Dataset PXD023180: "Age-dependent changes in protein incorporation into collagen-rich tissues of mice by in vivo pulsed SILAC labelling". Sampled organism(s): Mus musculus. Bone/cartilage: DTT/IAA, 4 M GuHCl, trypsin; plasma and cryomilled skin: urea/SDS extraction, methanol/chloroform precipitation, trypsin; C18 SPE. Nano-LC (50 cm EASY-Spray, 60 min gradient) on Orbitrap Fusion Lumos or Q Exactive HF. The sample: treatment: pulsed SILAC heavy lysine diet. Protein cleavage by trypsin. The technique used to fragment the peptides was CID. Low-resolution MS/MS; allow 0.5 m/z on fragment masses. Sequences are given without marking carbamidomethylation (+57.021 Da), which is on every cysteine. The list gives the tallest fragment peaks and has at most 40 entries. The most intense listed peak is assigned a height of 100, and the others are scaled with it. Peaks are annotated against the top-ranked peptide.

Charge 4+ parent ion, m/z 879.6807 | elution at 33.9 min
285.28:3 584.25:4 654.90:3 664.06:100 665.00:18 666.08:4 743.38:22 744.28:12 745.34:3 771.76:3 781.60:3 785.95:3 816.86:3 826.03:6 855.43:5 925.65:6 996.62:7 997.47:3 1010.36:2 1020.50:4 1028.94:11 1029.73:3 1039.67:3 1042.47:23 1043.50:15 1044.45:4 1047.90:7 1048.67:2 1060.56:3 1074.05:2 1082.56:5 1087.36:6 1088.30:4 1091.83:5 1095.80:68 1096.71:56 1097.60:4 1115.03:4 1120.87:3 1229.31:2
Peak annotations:
y7: 743.38
y10: 1042.47
y13^2: 664.06
b11: 1010.36
b24^2: 1095.80
b23-H2O^2: 1028.94
y7 M+1: 744.28
y10 M+1: 1043.50
Interpretation: AGVMGPP[Oxidation]GNRGSTGPAGIRGPNGDAGRP[Oxidation]GEP[Oxidation]GLMGPR
Confidence: long shot
Other candidates: none in contention
Measured neutral mass: 3514.694 Da